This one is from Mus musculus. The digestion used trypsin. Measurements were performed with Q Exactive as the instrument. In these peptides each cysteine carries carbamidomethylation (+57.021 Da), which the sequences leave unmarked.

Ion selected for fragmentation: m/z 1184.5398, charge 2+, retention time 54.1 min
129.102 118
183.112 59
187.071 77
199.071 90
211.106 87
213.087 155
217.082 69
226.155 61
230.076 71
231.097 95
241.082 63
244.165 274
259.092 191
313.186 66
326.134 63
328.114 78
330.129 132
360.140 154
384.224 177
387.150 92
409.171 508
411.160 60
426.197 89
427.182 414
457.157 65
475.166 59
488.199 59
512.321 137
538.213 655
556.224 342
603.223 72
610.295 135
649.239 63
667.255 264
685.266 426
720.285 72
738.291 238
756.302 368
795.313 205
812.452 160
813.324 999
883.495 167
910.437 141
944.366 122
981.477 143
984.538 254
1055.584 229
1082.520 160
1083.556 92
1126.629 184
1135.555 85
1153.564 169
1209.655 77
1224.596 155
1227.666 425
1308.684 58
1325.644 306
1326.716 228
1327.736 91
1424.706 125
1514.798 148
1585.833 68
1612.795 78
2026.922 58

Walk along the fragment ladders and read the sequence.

The precursor m/z of 1184.5398 at charge 2+ translates to a neutral mass of 2367.065 Da.

Here is the y series, read from the C-terminus and starting from water plus a proton (19.018):
y2 244.165: +225.147 = tentatively K + P, order unknown
y3 411.160: +166.995 = S(+79.97)
y5 610.295: +199.135 = tentatively A + K, order unknown
y? 910.437: +300.142 = tentatively H + Y, or N + W, order unknown
y? 981.477: +71.040 = A
y? 1082.520: +101.043 = T
y? 1153.564: +71.044 = A
y? 1224.596: +71.032 = A
y? 1325.644: +101.048 = T
y? 1424.706: +99.062 = V
From the final y ion to the whole peptide (MH+): 943.37 = residues left unassigned

b ladder as read from the N-terminus, with a proton (1.007) as the base:
b? 211.106: +210.099 = residues left unassigned
b? 326.134: +115.028 = D
b? 427.182: +101.048 = T
b? 556.224: +129.042 = E
b? 685.266: +129.042 = E
b? 756.302: +71.036 = A
b? 813.324: +57.022 = G
b? 944.366: +131.042 = M

The steps fix [210.099]DTEEAGMVTAATA[300.142][199.135]S[+79.9663][225.147], where a mass stands for residues that they leave open.

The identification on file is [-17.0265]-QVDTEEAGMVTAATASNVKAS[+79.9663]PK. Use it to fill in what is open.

210.099: [-17.0265]-QV, 210.100 by calculation
300.142: SNV, 300.143 by calculation
199.135: KA, 199.132 by calculation
225.147: PK, 225.148 by calculation
Whole peptide: calculated 2367.067 Da, measured 2367.065.

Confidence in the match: 99%
Explained peaks:
  813.324 b8+
  538.213 b5-H2O+
  409.171 b4-H2O+
  685.266 b6+
  1227.666 y13-H3PO4+
  427.182 b4+
  756.302 b7+
  556.224 b5+
  1325.644 y13+
  244.165 y2+
  667.255 b6-H2O+
  984.538 y10-H3PO4+
  738.291 b7-H2O+
  1055.584 y11-H3PO4+
  795.313 b8-H2O+
  259.092 int. EE
  1126.629 y12-H3PO4+
  384.224 y4-H3PO4+
  1153.564 y11+
  883.495 y9-H3PO4+
  1082.520 y10+
  213.087 int. TE-H2O
  1224.596 y12+
  360.140 int. TEE
  1514.798 y16-H3PO4+
  981.477 y9+
  910.437 y8+
  512.321 y5-H3PO4+
  610.295 y5+
  330.129 int. EEA
  1424.706 y14+
  944.366 b9+
  129.102 y1-H2O+
  231.097 int. TE
  387.150 int. EEAG
  199.071 int. DT-H2O
  211.106 b2+
  1135.555 prec-H3PO4++
  217.082 int. DT
  1585.833 y17-H3PO4+
  313.186 y3-H3PO4+
  326.134 b3+
  241.082 int. EE-H2O
  226.155 y2-H2O+
  411.160 y3+
  475.166 int. DTEE
  183.112 a2+
  2026.922 b21-H3PO4+